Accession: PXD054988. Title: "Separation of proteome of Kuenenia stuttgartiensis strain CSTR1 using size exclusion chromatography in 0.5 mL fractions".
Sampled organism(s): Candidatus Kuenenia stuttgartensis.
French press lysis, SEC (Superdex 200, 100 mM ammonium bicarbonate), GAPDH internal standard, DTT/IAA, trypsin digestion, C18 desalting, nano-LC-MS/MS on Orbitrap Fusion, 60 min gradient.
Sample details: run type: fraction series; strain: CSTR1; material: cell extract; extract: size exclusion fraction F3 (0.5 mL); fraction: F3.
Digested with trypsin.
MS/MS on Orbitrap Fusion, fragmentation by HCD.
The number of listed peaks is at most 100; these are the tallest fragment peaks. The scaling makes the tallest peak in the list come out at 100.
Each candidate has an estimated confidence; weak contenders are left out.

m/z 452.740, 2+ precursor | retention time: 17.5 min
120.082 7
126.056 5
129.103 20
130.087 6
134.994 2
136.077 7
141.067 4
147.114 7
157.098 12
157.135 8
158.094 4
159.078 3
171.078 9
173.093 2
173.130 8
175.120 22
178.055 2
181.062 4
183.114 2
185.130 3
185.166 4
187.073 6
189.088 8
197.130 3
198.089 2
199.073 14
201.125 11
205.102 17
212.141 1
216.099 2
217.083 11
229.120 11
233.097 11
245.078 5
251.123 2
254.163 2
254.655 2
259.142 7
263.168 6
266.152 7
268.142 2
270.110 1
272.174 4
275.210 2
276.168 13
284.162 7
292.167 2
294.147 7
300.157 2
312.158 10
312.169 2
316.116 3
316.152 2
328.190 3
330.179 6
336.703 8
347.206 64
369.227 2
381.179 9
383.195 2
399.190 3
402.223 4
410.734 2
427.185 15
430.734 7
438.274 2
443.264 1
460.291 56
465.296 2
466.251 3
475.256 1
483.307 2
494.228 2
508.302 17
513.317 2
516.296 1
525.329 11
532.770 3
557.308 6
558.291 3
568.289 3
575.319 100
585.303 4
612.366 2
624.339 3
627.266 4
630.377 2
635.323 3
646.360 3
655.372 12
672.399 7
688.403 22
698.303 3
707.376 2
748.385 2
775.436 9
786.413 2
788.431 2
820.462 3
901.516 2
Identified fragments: [(175.120, "y1"), (276.168, "y2"), (347.206, "y3"), (460.291, "y4"), (575.319, "y5"), (688.403, "y6"), (775.436, "y7"), (217.083, "b2"), (158.094, "y1-17"), (259.142, "y2-17"), (330.179, "y3-17"), (443.264, "y4-17"), (557.308, "y5-18"), (558.291, "y5-17"), (199.073, "b2-18"), (312.158, "b3-18"), (427.185, "b4-18"), (189.088, "a2"), (157.135, "internal IA-28"), (173.093, "internal AT"), (173.130, "internal SI-28"), (183.114, "internal SI-18"), (185.130, "internal IA"), (201.125, "internal SI"), (229.120, "internal ID"), (300.157, "internal DIA"), (316.152, "internal SID")]
Likeliest peptide: ESIDIATR (prob. 0.99)
Calculated monoisotopic mass: 903.4662 Da
Bonds covered: 7 of 7
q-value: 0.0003
Species: Kuenenia stuttgartiensis
Observed mass: 903.465 Da